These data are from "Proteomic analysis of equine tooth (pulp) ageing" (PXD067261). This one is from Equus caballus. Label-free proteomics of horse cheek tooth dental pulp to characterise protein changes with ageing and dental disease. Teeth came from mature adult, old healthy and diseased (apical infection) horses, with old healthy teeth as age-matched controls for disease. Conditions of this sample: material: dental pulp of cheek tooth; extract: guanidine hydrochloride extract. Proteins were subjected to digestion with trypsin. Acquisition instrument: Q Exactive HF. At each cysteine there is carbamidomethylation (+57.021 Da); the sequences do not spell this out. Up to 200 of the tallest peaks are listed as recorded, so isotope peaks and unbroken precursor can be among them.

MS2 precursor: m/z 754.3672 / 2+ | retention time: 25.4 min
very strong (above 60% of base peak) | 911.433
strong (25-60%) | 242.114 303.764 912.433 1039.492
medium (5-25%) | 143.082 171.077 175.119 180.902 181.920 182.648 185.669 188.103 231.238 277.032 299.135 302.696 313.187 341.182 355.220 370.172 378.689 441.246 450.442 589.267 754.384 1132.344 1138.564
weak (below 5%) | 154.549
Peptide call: GAP(ox)GAVGAPGPAGANGDR - outside chance, 35%
Explained peaks:
y1: 175.12
y6: 589.27
y10: 911.43
y12: 1039.49
y13: 1138.56
b3: 242.11
b4: 299.14
b5: 370.17
internal P(ox)G-CO: 143.08
internal P(ox)G: 171.08
internal P(ox)GAV: 341.18
y10 isotope: 912.43